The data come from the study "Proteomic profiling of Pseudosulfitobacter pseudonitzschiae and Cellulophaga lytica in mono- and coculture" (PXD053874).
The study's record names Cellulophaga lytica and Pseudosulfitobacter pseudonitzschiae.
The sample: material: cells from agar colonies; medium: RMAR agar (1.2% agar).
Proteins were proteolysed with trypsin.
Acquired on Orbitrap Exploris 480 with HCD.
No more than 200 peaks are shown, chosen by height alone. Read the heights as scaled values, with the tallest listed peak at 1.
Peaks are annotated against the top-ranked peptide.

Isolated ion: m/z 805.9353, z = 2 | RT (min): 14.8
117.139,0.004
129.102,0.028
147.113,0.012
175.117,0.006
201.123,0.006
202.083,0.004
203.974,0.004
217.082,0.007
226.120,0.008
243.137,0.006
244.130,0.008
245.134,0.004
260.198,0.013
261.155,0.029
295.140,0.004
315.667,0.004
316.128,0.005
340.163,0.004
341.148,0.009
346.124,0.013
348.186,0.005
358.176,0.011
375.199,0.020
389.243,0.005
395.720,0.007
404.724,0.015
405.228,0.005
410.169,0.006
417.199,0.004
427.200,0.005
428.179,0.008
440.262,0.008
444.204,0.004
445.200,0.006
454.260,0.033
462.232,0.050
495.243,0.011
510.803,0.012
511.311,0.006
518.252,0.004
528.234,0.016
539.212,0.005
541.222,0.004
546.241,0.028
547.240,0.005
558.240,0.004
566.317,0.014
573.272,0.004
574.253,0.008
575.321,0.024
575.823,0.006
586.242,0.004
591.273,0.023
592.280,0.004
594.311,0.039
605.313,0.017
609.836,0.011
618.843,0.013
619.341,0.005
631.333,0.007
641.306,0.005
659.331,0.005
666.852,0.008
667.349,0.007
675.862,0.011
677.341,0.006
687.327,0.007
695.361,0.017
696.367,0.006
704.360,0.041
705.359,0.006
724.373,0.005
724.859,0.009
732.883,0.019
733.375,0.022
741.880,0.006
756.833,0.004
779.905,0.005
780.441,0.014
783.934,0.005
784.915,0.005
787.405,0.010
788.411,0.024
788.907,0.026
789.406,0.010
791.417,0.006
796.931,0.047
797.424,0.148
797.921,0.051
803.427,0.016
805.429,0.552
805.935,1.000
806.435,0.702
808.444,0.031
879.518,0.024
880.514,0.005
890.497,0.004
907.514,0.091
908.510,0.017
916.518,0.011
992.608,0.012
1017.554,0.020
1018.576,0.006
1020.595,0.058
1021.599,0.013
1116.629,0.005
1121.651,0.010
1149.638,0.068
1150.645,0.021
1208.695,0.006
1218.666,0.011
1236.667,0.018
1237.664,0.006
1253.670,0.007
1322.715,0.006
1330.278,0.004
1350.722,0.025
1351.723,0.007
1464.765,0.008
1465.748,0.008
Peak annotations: y1 +K (147.113), y2 +N (261.155), y3 +N (375.199), y4 +S (462.232), y5 +E (591.273), y6 +L (704.360), y7 +V (803.427), y8 +L (916.518), y9 +T (1017.554), y10 +V (1116.629), y11 +H (1253.670), b4 (495.243), b5 +V (594.311), b6 +T (695.361), b7 +L (808.444), b7²⁺ (404.724), b8 +V (907.514), b8²⁺ (454.260), b9 +L (1020.595), b9²⁺ (510.803), b10 +E (1149.638), b10²⁺ (575.321), b11 +S (1236.667), b11²⁺ (618.843), b12 +N (1350.722), b12²⁺ (675.862), b13 +N (1464.765), b13²⁺ (732.883), y1-H2O (129.102), y2-NH3 (244.130), y3-NH3 (358.176), y4-NH3 (445.200), y5-H2O (573.272), y5-NH3 (574.253), y6-NH3 (687.327), b6-H2O (677.341), b7-NH3 (791.417), b7-H2O²⁺ (395.720), b8-NH3 (890.497), b10-H2O²⁺ (566.317), b11-H2O (1218.666), b11-H2O²⁺ (609.836), b12-H2O²⁺ (666.852), b13-NH3²⁺ (724.373), a8 (879.518), a9 (992.608), a10 (1121.651), a12 (1322.715), precursor-H2O²⁺ (796.931), precursor-NH3²⁺ (797.424), precursor²⁺ (805.935), int(VT) (201.123), int(SN) (202.083), int(ES) (217.082), int(SNN) (316.128), b7²⁺ 13C (405.228), b10²⁺ 13C (575.823), y5 13C (592.280), b11²⁺ 13C (619.341), b12-H2O²⁺ 13C (667.349), b6 13C (696.367), y6 13C (705.359), precursor-NH3²⁺ 13C (797.921), precursor²⁺ 13C (806.435), a8 13C (880.514), b8 13C (908.510), b9 13C (1021.599), b10 13C (1150.645), b11 13C (1237.664), b12 13C (1351.723)
First choice: RSNHVTLVLESNNK, probability 99%
Mods: none
Chemical formula: C67H115N23O23
Calculated monoisotopic mass: 1609.8536 Da
Share of listed intensity explained: 76%
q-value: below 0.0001
Taxon: Cellulophaga lytica
Neutral mass: 1609.856 Da